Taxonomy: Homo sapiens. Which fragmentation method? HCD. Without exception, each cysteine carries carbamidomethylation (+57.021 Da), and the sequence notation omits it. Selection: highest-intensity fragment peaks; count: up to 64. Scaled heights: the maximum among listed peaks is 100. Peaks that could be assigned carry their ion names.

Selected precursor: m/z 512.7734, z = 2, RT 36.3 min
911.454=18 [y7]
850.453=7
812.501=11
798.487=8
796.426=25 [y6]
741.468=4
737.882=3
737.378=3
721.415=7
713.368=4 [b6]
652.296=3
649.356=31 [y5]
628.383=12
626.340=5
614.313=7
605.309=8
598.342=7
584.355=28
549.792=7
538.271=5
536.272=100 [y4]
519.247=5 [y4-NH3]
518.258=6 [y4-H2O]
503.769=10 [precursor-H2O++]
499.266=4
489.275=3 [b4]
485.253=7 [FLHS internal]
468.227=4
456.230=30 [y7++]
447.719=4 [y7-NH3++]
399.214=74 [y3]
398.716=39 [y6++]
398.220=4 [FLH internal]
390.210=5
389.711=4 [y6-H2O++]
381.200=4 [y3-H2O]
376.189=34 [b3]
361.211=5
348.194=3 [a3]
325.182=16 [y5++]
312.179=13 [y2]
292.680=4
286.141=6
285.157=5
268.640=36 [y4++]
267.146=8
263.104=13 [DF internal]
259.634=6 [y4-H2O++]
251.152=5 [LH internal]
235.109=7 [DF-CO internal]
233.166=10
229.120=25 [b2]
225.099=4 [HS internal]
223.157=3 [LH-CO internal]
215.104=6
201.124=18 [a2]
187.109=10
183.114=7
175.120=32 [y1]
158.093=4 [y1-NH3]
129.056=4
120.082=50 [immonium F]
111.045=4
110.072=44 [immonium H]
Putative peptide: LDFLHSHR (prob. 99%)
PTMs: none; Calculated monoisotopic mass: 1023.5250 Da; Protein match: Cyclin-dependent kinase 6 (CDK6, Q00534); Location: 133-140; Neutral mass: 1023.532 Da; Order not fixed by the main ion series: none